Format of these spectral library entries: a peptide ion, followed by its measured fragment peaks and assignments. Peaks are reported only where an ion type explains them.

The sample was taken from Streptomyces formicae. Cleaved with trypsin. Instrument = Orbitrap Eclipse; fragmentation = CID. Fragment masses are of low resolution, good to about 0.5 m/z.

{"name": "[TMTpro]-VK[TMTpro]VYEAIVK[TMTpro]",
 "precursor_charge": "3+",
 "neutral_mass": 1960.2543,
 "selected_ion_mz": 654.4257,
 "MZ": [404.32, 418.78, 451.36, 452.36, 468.33, 549.74, 550.32, 551.19, 614.39, 663.56, 706.66, 734.53, 755.88, 779.48, 863.52, 1026.64, 1027.58],
 "int": [11, 13, 51, 6, 25, 30, 57, 6, 61, 15, 100, 16, 24, 8, 6, 6, 5],
 "ion": ["b1", "b2++", "y1", "y1 M+1", "b3++", "b4++", "y2", "y2 M+1", "b5++", "y3", "b7++", "y4", "b8++", "y8++", "y5", "y6", "y6 M+1"]}
Confidence in the match: 99%